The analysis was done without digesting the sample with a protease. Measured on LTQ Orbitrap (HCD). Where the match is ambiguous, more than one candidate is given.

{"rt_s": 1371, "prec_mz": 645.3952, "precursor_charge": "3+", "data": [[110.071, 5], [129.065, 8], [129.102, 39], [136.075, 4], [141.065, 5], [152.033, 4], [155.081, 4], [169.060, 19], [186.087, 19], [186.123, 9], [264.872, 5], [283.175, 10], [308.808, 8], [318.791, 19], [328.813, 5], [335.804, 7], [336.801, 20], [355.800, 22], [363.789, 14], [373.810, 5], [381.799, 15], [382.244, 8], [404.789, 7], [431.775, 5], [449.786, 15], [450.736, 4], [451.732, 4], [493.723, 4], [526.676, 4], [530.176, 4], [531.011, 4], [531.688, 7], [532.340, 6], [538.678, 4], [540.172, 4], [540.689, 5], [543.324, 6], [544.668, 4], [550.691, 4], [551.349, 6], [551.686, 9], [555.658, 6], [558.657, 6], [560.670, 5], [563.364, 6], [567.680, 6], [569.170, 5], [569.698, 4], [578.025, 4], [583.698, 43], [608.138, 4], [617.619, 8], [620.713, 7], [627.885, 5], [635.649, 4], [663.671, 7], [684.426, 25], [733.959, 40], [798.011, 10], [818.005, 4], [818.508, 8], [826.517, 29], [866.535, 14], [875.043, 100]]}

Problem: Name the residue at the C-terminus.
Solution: That is leucine or isoleucine (L/I).

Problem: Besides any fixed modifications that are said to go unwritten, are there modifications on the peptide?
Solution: No.

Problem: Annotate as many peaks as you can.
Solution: int(PG) at 155.08 | b2-NH3+ at 169.06 | b2+ at 186.09 | int(GK) at 186.12 | int(PGK) at 283.18 | int(PGKV) at 382.24 | y8++ at 449.79 | y5+ at 543.32 | y15+++ at 551.35 | y15+++ 13C at 551.69 | y10++ at 563.36 | y16+++ at 583.70 | y11++ at 627.89 | y12++ at 684.43 | y13++ at 733.96 | y14++ at 798.01 | y15-NH3++ at 818.01 | y15-NH3++ 13C at 818.51 | y15++ at 826.52 | y16-NH3++ at 866.54 | y16++ at 875.04

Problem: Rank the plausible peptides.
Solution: GQPGKVIEVKAKRRTGPL (almost certain, 99%)